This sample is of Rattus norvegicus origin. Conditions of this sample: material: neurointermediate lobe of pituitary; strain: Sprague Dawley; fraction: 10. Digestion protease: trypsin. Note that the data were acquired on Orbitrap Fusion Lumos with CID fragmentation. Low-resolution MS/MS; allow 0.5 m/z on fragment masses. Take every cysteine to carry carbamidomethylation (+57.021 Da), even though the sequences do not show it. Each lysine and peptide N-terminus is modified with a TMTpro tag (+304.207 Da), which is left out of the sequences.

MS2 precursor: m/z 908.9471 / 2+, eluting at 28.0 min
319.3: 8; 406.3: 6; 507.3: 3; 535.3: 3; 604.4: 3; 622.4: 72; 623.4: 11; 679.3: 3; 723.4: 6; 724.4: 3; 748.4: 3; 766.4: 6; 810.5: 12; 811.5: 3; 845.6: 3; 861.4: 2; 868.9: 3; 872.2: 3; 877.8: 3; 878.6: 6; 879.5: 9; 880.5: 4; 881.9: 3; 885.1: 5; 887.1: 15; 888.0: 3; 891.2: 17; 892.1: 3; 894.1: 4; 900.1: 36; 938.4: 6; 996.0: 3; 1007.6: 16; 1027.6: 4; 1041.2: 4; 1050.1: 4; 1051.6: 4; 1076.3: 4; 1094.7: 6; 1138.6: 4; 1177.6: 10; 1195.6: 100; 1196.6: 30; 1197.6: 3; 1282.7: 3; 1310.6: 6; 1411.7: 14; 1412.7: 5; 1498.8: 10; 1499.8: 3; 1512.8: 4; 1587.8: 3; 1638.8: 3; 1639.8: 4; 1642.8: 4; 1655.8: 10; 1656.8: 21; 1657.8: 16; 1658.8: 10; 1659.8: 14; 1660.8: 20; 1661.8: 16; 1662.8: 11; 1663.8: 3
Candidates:
1. TTDGSLQSTSSEGSR: almost certain
Modifications: only the fixed ones; Calculated mass: 1815.8771 Da; Matched intensity: 63%; Bonds covered: 11 of 14; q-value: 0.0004; Protein: Fragile X messenger ribonucleoprotein 1 (Fmr1, Q80WE1); Precursor neutral mass: 1815.880 Da
Interpreted peaks: y3 at 319.3, b1 at 406.3, b2 at 507.3, y5 at 535.3, y6 or b3 at 622.4, b4 at 679.3, y7 at 723.4, y7 M+1 at 724.4, b5-18 at 748.4, b5 at 766.4, y8 at 810.5, y8 M+1 at 811.5, b6-18 at 861.4, b6 at 879.5, b6 M+1 at 880.5, prec-18^2+ at 900.1, y9 at 938.4, b7 at 1007.6, y10 at 1051.6, b8 at 1094.7, y11 at 1138.6, y12-18 or b9-18 at 1177.6, y12 at 1195.6, y12 M+1 at 1196.6, b10 at 1282.7, y13 at 1310.6, y14 at 1411.7, y14 M+1 at 1412.7, b12 at 1498.8, b12 M+1 at 1499.8, b14 at 1642.8